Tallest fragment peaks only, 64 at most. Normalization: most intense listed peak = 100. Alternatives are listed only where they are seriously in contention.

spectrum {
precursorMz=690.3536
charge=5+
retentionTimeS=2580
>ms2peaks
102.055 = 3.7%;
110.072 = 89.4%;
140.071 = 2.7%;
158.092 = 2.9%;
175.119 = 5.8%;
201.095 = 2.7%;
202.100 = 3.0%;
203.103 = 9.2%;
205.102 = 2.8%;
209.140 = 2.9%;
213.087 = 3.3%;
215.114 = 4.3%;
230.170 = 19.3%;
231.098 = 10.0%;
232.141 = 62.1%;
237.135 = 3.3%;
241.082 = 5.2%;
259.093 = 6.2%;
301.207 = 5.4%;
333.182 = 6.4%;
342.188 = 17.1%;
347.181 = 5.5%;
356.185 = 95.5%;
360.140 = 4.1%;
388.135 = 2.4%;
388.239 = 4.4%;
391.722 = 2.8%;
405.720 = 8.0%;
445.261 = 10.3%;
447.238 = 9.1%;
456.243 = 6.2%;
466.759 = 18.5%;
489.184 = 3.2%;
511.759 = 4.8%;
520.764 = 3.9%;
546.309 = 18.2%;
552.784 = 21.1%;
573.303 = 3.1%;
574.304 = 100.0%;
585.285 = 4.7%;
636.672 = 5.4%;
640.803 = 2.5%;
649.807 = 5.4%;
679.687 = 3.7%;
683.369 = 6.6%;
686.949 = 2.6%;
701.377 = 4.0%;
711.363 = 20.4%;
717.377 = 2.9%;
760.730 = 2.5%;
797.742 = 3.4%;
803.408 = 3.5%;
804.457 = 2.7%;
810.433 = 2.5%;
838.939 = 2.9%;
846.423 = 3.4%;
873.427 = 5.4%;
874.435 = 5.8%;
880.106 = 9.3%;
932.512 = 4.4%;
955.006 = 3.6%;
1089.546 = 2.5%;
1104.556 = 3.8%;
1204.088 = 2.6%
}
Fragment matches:
* 175.119 = y1 +R
* 232.141 = y2 +G
* 932.512 = y6
* 466.759 = y6^2
* 1104.556 = y8 +GD
* 552.784 = y8^2
* 636.672 = y13^3
* 679.687 = y14^3 +E
* 717.377 = y15^3 +I
* 803.408 = y17^3 +EE
* 846.423 = y18^3 +E
* 880.106 = y19^3 +T
* 301.207 = b1 +[TMT6plex]-A
* 388.239 = b2 +S
* 445.261 = b3 +G
* 574.304 = b4 +E
* 711.363 = b5 +H
* 356.185 = b5^2
* 810.433 = b6 +V
* 405.720 = b6^2
* 456.243 = b7^2 +T
* 520.764 = b8^2 +E
* 585.285 = b9^2 +E
* 649.807 = b10^2 +E
* 158.092 = y1-NH3
* 215.114 = y2-NH3
* 347.181 = b5-H2O^2
* 447.238 = b7-H2O^2
* 511.759 = b8-H2O^2
* 640.803 = b10-H2O^2
* 546.309 = a4
* 683.369 = a5
* 686.949 = parent-NH3^5
* 203.103 = TE-CO internal
* 209.140 = HV-CO internal
* 213.087 = TE-H2O internal
* 231.098 = TE internal
* 237.135 = HV internal
* 241.082 = EE-H2O internal
* 259.093 = EE internal
* 360.140 = TEE internal
* 388.135 = EEE internal
* 489.184 = TEEE internal
* 701.377 = DK[TMT6plex]NN internal
* 102.055 = imm(E)
* 110.072 = imm(H)
* 230.170 = intact tag
Possible sequences:
1. [TMT6plex]-ASGEHVTEEEIESLMK[TMT6plex]DGDK[TMT6plex]NNDGR, 0.99
Precursor error: +3.6 ppm
Share of listed intensity explained: 90%
Backbone bonds with an ion: 16 of 24
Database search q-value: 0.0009
Source protein: Troponin C, skeletal muscle (Tnnc2, P20801)
Protein positions: 122-146
Organism: Mus musculus
Residues the ladder does not order: S13-D17, G18-D19, K20-D23

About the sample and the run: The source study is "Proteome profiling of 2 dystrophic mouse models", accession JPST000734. Sampled organism(s): Mus musculus. The sample: strain: C57BL/6 background; material: tibialis anterior muscle; health: mixed: healthy and Duchenne muscular dystrophy models; time: 80 weeks of age; multiplexed genotypes: wild type, mdx, mdx52 (3 mice each); fraction: IEF fraction 37. The digesting enzyme was trypsin. Peptides were fragmented with HCD and the spectra were recorded on Q Exactive.